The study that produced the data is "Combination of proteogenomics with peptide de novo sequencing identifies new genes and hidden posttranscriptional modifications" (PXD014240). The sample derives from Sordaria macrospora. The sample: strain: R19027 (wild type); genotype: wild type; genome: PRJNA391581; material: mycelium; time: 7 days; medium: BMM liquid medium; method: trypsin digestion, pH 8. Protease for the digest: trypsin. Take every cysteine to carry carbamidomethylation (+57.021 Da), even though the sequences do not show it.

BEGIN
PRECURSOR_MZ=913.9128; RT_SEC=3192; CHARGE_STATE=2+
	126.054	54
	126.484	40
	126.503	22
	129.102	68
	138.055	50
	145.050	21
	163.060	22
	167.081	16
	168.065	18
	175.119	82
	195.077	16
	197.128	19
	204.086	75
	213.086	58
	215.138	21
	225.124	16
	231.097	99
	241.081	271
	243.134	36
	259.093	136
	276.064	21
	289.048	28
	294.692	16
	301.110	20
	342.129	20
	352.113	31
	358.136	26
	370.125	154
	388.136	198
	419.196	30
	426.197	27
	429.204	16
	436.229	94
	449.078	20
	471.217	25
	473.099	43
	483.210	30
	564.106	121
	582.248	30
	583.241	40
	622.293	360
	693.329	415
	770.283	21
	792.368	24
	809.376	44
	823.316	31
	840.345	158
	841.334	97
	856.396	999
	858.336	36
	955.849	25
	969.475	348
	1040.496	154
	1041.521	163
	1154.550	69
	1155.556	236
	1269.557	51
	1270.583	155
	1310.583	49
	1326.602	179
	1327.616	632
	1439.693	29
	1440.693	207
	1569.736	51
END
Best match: EEELGDNAIYAGENFR [0.99]
Elemental formula: C78H115N21O30
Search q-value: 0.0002
Taxon: Sordaria macrospora
Termini: one end was not made by the enzyme
Peak identities:
* 175.119 = y1
* 436.229 = y3
* 622.293 = y5
* 693.329 = y6
* 856.396 = y7
* 969.475 = y8
* 1040.496 = y9
* 1154.550 = y10
* 1326.602 = y12
* 1439.693 = y13
* 259.093 = b2
* 388.136 = b3
* 858.336 = b8
* 419.196 = y3-NH3
* 241.081 = b2-H2O
* 370.125 = b3-H2O
* 483.210 = b4-H2O
* 770.283 = b7-NH3
* 840.345 = b8-H2O
* 841.334 = b8-NH3
* 231.097 = a2
* 215.138 = internal EL-CO
* 225.124 = internal EL-H2O
* 243.134 = internal EL
* 358.136 = internal GDNA